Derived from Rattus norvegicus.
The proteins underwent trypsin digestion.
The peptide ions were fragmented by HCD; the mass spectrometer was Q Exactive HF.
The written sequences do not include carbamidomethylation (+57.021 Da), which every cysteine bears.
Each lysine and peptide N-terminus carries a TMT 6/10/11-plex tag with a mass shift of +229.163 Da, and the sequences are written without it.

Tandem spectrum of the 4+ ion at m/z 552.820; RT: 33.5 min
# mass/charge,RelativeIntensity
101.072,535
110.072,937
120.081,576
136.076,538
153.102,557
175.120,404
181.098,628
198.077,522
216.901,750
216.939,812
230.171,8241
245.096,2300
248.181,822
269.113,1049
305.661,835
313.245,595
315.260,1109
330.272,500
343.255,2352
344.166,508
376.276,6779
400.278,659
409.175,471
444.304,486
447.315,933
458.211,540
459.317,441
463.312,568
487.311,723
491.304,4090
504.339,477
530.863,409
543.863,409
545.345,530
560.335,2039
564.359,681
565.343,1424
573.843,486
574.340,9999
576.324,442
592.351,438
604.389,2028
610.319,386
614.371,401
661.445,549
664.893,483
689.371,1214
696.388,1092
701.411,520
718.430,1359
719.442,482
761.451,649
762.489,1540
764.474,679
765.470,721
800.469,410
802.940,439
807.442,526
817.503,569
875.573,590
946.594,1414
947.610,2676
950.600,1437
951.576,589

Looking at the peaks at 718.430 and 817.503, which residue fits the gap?
Measured gap 99.073 versus residue mass 99.068: a match to valine (V).

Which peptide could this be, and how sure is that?
GLSSDTKPM[Oxidation]VNLDK
Confidence: 98%

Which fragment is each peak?
230.171,intact tag
245.096,internal PM[Oxidation]
344.166,internal PM[Oxidation]V
376.276,y1
400.278,b2
458.211,internal PM[Oxidation]VN
459.317,a3
487.311,b3
491.304,y2
565.343,b7-H2O++
574.340,b4
604.389,y3
689.371,b5
696.388,b9++
701.411,y4-NH3
718.430,y4
800.469,y5-NH3
802.940,b11++
817.503,y5

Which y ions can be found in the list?
y1, y2, y3, y4 and y5.